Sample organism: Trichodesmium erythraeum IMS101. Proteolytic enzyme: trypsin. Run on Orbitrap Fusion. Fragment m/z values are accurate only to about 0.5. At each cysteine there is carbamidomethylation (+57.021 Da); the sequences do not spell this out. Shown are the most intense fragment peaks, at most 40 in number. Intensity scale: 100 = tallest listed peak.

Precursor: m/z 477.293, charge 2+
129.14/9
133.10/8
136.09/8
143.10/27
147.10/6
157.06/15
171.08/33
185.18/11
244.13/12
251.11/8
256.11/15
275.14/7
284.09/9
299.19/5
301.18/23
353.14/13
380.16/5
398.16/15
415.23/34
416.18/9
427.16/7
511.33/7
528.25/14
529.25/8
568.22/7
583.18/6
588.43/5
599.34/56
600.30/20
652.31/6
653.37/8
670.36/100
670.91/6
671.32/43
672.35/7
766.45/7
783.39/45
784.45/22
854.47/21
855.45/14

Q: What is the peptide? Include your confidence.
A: VAIAAINGPK
Assignment confidence: 99%

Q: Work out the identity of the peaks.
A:
ion	m/z
y1-H2O	129.14
a2	143.10
y1	147.10
b2	171.08
y2	244.13
a3	256.11
b3 or y3-NH3	284.09
y3	301.18
y4-NH3	398.16
y4	415.23
y4+i	416.18
y5	528.25
y6	599.34
y6+i	600.30
y7-H2O	652.31
b7	653.37
y7	670.36
y8-NH3	766.45
y8	783.39
y8+i	784.45
y9	854.47
y9+i	855.45

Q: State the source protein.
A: Beta-ketoacyl synthase (Tery_3819, Q10Y11), residues 704 to 713 (not unique: other genes encoding it, 1).

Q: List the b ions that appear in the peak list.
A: b2 and b7.

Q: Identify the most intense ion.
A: The peak at m/z 670.36 is the ion y7, which here means the last 7 residues (AAINGPK), charge 1+.